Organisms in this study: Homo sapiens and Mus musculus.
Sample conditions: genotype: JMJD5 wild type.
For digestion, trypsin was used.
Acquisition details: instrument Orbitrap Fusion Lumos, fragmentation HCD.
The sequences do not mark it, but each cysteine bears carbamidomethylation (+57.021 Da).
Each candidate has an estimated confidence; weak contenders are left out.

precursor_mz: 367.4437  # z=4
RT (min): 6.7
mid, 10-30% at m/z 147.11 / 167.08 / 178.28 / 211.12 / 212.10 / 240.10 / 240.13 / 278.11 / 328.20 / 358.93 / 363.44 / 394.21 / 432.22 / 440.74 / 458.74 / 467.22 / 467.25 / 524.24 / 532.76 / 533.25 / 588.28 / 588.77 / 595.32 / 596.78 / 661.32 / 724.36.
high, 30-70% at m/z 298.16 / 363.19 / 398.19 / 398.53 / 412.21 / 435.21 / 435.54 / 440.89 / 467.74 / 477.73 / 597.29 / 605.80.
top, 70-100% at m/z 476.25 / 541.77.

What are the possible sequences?
KQQMAREYREK (99%)

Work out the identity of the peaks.
541.77: y(8)++, 476.25: y(7)++, 440.89: b(10)+++, 597.29: y(9)-NH3++, 467.74: y(7)-NH3++, 363.19: precursor-NH3++++, 298.16: y(4)++, 661.32: y(10)-NH3++, 363.44: precursor-NH3++++ iso1, 240.13: b(2)-NH3, 440.74: y(6)++, 147.11: y(1), 432.22: y(6)-NH3++, 724.36: y(5), 595.32: y(4), 467.25: y(7)-H2O++, 532.76: y(8)-H2O++